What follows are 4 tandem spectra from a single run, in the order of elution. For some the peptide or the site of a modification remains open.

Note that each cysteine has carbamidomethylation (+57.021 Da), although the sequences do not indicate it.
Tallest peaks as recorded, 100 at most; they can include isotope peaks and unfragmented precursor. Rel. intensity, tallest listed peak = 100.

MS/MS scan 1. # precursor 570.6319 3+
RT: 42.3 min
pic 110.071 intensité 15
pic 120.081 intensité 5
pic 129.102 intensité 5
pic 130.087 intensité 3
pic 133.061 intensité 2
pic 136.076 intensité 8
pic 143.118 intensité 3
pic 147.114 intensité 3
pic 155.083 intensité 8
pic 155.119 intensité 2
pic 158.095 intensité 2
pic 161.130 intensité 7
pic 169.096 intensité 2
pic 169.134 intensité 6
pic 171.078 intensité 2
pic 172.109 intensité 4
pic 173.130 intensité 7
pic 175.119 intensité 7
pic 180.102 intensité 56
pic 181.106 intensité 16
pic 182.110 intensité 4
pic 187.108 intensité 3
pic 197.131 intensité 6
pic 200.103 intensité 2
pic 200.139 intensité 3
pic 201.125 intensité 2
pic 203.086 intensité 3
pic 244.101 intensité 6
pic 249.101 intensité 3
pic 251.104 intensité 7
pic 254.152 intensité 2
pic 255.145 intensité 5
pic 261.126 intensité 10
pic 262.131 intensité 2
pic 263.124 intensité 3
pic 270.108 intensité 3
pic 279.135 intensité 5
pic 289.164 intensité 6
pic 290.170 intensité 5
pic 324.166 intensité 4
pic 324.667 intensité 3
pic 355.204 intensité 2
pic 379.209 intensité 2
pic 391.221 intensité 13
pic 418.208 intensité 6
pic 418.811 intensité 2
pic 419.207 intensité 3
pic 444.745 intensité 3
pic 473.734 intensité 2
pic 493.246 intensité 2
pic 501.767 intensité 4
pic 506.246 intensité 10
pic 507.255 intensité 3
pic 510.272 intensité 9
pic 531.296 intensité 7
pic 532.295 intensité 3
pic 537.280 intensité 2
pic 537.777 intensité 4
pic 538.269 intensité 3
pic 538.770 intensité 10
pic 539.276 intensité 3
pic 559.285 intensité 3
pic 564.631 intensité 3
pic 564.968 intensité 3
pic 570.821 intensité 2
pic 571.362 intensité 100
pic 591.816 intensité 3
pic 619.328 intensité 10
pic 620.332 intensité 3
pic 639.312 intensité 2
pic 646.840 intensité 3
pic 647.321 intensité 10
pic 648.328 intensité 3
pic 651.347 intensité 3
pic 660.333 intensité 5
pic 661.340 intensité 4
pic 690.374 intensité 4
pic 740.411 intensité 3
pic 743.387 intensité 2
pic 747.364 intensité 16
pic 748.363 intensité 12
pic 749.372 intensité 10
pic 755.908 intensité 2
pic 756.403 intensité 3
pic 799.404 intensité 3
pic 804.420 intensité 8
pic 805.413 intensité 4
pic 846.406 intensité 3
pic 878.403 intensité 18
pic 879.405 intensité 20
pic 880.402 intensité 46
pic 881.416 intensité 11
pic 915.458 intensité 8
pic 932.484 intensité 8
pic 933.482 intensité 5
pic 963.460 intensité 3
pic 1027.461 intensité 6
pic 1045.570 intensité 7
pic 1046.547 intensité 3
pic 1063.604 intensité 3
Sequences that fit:
1. QASIQHIQNAIDTE(+14.02)K | 0.85
Mods: methylation on E14
Intensity explained: 25%
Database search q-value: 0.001
Precursor neutral mass: 1708.874 Da
Interpreted peaks: imm(H) (110.071), y3 (391.221), y5 (619.328), y4 (506.246), b6-H2O (647.321), b5-H2O (510.272), y7 (804.420), y8 (932.484), y8-NH3 (915.458), y9 (1045.570), y1-H2O (129.102), y8 isotope (933.482), b12 2+ (660.333), a2 (172.109), b6-H2O 2+ (324.166), y6 (690.374), b10-NH3 2+ (537.777), b9-H2O 2+ (501.767), y10 2+ (591.816), b6-H2O isotope (648.328), y11-H2O 2+ (646.840), p-H2O 3+ (564.631), y13 2+ isotope (756.403), y5 isotope (620.332), b8-H2O 2+ (444.745), b3-NH3 (270.108), y1 (147.114), p-H2O 3+ isotope (564.968), y1-NH3 (130.087), b12-H2O 2+ (651.347), b6-H2O 2+ isotope (324.667), y3-H2O 2+ (187.108), y13 2+ (755.908), b2 (200.103), b10-H2O 2+ (537.280), internal IQH (379.209)

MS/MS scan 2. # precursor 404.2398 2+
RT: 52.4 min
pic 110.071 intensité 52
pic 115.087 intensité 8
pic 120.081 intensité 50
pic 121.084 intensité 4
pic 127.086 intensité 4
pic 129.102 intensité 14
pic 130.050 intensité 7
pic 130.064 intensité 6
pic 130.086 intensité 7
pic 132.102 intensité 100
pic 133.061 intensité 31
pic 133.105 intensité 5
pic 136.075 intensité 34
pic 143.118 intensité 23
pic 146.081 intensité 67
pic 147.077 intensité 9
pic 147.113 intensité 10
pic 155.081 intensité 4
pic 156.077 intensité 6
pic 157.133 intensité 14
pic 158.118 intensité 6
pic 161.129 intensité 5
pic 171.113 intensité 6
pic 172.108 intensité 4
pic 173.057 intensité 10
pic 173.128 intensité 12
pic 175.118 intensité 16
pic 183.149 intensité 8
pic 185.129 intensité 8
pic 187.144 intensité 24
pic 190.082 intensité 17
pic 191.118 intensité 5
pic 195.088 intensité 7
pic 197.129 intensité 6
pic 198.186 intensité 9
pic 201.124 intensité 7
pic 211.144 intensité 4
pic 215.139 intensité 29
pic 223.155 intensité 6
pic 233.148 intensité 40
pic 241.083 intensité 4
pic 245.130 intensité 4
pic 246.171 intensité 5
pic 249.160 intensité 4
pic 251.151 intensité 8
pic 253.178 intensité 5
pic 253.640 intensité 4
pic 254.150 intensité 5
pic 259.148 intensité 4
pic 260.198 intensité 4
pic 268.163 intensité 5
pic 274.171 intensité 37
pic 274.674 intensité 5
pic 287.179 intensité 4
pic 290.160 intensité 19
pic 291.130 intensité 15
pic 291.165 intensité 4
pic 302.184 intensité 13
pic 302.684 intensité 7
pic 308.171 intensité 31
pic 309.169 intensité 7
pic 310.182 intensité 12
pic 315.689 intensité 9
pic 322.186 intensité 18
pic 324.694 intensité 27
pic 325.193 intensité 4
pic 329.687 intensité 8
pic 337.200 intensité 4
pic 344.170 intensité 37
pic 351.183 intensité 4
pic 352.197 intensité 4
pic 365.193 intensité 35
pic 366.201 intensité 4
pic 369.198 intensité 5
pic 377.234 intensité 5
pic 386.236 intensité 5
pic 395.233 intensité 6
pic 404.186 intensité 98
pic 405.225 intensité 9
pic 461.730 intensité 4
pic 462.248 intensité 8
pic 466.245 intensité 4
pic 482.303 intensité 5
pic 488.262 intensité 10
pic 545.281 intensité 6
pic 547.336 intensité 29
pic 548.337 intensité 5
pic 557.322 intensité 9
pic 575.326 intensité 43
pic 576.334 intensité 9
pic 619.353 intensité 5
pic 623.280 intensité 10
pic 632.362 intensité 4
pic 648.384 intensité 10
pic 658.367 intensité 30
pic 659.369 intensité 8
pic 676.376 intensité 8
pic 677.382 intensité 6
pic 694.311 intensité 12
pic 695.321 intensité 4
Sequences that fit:
1. GLHGPLTL | 0.98
Mods: none
Intensity explained: 40%
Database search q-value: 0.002
Precursor neutral mass: 806.465 Da
Interpreted peaks: y1 (132.102), imm(H) (110.071), b6 (575.326), y2 (233.148), b4 (365.193), b3 (308.171), b7-H2O (658.367), a6 (547.336), y2-H2O (215.139), a2 (143.118), b3-H2O (290.160), y6-H2O 2+ (310.182), a7 (648.384), b6 isotope (576.334), internal LHGP (405.225), b6-H2O (557.322), b5 (462.248), b7 (676.376), b7-H2O 2+ (329.687), b7-H2O isotope (659.369), p-H2O 2+ (395.233), b2 (171.113), b7 isotope (677.382), y5-H2O (482.303), a6 isotope (548.337), y6-H2O (619.353), y1 isotope (133.105), b3-H2O isotope (291.165), a4 (337.200)

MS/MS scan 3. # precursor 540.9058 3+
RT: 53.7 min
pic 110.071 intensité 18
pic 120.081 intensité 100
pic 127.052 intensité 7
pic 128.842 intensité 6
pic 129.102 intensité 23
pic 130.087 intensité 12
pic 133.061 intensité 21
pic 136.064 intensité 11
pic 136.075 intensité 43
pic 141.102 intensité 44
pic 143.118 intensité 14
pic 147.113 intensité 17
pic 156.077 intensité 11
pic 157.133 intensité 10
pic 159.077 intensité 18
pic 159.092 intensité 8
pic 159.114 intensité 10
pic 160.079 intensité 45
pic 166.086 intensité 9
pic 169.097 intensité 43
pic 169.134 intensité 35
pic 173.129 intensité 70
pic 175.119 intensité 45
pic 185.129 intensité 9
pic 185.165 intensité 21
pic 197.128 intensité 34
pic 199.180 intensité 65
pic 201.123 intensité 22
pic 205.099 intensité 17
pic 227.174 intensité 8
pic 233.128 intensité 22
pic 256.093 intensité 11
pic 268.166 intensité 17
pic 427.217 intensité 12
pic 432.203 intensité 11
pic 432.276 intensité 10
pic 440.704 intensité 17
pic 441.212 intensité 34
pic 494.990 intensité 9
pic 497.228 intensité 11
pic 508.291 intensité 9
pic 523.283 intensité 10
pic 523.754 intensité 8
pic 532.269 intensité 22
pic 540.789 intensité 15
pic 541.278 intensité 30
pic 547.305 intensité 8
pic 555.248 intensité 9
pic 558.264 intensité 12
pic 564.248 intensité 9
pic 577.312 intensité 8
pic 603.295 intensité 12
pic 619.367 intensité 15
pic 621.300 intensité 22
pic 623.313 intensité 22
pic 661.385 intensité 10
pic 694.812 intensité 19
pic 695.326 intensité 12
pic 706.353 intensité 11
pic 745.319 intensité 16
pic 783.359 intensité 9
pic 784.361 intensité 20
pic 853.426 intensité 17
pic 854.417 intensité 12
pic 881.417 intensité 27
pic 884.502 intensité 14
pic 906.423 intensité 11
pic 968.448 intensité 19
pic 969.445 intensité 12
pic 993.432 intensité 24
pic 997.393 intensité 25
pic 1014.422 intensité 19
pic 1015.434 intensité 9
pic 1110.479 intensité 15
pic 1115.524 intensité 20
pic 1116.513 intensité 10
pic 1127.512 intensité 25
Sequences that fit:
1. MTGSEFDFEEMK(+14.02)R | 0.35
2. MTGSEFDFEE(+14.02)MKR | 0.35
These differ only in where the modification sits.
Precursor neutral mass: 1619.696 Da
Interpreted peaks for the leading candidate: imm(F) (120.081), y1 (175.119), y8 (1115.524), y7 (968.448), y11 2+ (694.812), y6 (853.426), a2 (205.099), y8 2+ (558.264), y6 2+ (427.217), y7 isotope (969.445), y5 (706.353), y12 3+ (497.228), y4 (577.312)

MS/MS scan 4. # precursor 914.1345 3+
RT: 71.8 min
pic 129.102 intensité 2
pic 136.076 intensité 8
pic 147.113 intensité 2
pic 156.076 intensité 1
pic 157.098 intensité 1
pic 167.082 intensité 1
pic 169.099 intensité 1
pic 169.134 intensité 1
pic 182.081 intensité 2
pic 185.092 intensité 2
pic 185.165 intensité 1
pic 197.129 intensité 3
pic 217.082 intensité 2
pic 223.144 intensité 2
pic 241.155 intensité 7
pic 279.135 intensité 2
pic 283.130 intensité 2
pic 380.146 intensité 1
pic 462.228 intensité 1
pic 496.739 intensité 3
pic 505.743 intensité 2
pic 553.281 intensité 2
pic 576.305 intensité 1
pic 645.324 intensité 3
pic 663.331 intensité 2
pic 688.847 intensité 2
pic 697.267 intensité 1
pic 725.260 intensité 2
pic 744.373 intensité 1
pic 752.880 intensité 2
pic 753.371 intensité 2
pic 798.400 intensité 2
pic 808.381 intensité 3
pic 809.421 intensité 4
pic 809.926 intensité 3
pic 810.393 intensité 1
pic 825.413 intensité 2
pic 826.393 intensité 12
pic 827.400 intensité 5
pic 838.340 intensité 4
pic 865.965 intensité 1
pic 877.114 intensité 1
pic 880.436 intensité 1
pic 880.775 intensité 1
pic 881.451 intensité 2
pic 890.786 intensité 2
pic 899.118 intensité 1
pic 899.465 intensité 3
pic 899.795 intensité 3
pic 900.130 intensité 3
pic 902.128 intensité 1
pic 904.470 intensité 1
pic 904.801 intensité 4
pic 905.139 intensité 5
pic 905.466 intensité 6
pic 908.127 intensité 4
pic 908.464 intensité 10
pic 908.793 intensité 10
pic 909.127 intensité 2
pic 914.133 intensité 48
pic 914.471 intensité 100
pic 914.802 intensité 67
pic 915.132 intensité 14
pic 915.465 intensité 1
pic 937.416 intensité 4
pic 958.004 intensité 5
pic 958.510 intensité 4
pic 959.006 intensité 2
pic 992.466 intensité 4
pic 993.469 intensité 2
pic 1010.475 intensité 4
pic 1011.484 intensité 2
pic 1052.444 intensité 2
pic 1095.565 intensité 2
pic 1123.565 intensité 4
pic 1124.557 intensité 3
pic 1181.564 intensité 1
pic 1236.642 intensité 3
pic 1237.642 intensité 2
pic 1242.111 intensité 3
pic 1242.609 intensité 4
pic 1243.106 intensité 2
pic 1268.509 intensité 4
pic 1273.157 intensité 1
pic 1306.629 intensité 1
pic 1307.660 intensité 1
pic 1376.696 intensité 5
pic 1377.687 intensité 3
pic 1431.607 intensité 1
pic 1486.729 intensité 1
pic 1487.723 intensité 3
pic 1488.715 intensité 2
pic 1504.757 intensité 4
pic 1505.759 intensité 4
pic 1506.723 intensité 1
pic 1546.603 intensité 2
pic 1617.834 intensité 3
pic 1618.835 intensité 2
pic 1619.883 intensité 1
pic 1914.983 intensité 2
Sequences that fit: no reliable match
Precursor neutral mass: 2739.382 Da

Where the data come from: The origin of the sample is Homo sapiens. Sample details: material: laser-microdissected kidney biopsy tissue (FFPE); clinical group: idiopathic nephrotic syndrome. The protein sample was treated with trypsin for digestion. Mass spectrometer: Orbitrap Exploris 480. Fragmentation method: HCD.